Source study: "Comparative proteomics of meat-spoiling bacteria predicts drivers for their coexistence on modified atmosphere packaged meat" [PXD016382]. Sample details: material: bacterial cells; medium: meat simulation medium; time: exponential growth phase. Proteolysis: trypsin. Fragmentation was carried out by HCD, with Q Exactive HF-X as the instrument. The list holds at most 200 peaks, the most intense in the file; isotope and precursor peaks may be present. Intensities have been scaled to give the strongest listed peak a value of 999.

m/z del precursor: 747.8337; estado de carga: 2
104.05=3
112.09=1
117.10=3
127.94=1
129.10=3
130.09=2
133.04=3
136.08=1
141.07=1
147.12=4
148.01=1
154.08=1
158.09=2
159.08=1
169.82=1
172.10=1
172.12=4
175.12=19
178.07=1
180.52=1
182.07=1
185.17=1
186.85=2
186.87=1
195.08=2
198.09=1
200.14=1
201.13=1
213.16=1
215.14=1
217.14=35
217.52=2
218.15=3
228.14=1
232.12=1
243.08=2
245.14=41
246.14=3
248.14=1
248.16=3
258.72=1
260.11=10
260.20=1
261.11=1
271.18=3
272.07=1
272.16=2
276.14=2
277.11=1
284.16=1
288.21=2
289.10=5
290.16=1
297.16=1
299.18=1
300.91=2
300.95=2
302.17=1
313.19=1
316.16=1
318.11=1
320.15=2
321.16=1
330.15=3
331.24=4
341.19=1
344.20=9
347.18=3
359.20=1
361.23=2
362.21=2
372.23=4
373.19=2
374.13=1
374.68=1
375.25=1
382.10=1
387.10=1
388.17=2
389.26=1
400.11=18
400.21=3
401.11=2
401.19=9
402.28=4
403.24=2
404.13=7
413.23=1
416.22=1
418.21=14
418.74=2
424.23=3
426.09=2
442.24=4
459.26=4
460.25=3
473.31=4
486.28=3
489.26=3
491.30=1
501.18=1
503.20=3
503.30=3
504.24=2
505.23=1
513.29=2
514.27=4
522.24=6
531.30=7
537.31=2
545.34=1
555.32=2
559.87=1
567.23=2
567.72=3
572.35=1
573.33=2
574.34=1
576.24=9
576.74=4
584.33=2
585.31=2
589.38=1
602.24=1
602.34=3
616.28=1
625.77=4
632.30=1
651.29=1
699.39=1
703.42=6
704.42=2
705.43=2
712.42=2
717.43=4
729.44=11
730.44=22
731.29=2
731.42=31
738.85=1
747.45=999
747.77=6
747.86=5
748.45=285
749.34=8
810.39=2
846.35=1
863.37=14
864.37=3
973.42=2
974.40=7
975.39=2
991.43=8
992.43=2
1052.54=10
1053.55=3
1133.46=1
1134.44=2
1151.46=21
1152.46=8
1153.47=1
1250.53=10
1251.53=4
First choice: MLVC(cam)QDPEC(cam)NTK
Assignment confidence: firm
PTMs: carbamidomethylation on C4 and carbamidomethylation on C9; Chemical formula: C59H99N17O22S3; Bonds covered: 10 of 11; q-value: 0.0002; Taxon: Brochothrix thermosphacta; Precursor neutral mass: 1493.653 Da
Annotated peaks: b(2) at 245.14; a(2) at 217.14; y(9) at 1151.46; y(7) at 863.37; y(10) at 1250.53; b(3) at 344.20; y(9) 2+ at 576.24; y(8) at 991.43; y(9) iso1 at 1152.46; y(8)-NH3 at 974.40; int. C(cam)QD at 404.13; y(4) at 522.24; y(10) iso1 at 1251.53; y(10) 2+ at 625.77; y(9) 2+ iso1 at 576.74; y(1) at 147.12; immonium M at 104.05; y(9)-NH3 2+ at 567.72; int. VC(cam)QD at 503.20; immonium C(cam) at 133.04; y(7) iso1 at 864.37; b(2) iso1 at 246.14; y(1)-H2O at 129.10; y(2) at 248.16; y(3) at 362.21; y(8) iso1 at 992.43; int. LVC(cam) at 373.19; y(9)-H2O 2+ at 567.23; y(9)-NH3 at 1134.44; b(4) at 504.24; y(1)-NH3 at 130.09; int. VC(cam)Q at 388.17; b(8) at 973.42; y(5) at 651.29; int. C(cam)QDP at 501.18; b(9) at 1133.46; int. PEC(cam)NT at 602.24; y(6) 2+ at 374.68; y(7)-NH3 at 846.35; b(5) at 632.30